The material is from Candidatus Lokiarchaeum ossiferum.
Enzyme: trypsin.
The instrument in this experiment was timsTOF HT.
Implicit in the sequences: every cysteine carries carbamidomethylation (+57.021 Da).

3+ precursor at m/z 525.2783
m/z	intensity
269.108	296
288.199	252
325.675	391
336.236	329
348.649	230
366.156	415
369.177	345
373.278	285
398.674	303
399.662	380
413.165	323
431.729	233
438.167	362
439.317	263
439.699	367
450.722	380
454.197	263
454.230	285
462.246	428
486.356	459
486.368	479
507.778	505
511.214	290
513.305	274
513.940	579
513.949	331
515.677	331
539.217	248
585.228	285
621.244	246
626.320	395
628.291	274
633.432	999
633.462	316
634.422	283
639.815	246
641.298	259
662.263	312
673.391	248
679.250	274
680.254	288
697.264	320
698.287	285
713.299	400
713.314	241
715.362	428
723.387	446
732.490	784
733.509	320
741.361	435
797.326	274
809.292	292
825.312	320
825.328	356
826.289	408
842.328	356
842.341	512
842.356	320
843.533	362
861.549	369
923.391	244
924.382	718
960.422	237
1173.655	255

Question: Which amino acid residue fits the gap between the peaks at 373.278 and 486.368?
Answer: Here the gap is 113.090, a match for leucine or isoleucine (L/I) with its residue mass of 113.084.

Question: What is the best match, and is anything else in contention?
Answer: QFHDQGEVFLLLK
Chance of being right: 0.99

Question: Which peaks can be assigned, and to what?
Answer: 373.278 (y3), 486.368 (y4), 633.432 (y5), 732.490 (y6), 861.549 (y7), 723.387 (y12²⁺), 713.299 (b6), 842.341 (b7), 843.533 (y7-H2O), 825.312 (b7-NH3), 413.165 (b7-NH3²⁺), 923.391 (b8-H2O), 924.382 (b8-NH3)

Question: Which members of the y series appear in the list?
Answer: y3, y4, y5, y6, y7 and y12.

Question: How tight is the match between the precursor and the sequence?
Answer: With a calculated m/z of 525.2840, the error comes to -10.8 ppm.

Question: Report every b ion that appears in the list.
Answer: b6 and b7.